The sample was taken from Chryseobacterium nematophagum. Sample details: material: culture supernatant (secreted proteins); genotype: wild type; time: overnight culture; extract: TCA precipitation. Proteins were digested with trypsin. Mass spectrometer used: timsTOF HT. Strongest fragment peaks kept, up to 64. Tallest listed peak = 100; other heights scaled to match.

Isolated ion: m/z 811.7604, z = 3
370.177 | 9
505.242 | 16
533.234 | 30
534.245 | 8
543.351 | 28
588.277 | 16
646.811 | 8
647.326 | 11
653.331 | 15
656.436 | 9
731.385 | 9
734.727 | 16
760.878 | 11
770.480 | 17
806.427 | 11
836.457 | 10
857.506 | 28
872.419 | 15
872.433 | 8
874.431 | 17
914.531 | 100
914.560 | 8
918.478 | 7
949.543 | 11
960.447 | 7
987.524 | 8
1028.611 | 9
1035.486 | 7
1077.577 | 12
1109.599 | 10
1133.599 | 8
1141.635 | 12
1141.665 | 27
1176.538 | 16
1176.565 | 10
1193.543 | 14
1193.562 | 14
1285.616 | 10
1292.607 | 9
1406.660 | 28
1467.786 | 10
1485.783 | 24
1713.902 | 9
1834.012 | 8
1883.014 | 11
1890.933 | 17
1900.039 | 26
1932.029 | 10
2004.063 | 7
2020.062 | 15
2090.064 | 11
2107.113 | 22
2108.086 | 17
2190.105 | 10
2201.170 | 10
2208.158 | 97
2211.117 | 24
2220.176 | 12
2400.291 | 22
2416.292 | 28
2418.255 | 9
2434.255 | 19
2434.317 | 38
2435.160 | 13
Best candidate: TNPGYPIEYSAVNIGSNLPVTVK (confidence 99%)
Calculated monoisotopic mass: 2432.2587 Da
Precursor mass error: +0.3 ppm
Matched intensity: 37%
Bonds covered: 13 of 22
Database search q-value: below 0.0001
Protein match: Thiol-activated cytolysin (D1632_04110, A0A3M7LGC3)
Location: 355-377
Protein's organism: Chryseobacterium nematophagum
Stretches of unproven order: T1-N2, P3-G4, P6-E8, S10-A11, P19-K23
Fragment assignments:
b4: 370.177
a5: 505.242
b5: 533.234
y5: 543.351
y6: 656.436
y7: 770.480
y8: 857.506
b8: 872.419
y9: 914.531
b9: 1035.486
y21 2+: 1109.599
y11: 1141.665
b11-NH3: 1176.538
b11: 1193.543
b12: 1292.607
b13: 1406.660
y18-H2O: 1883.014
b18: 1890.933
y21-NH3: 2201.170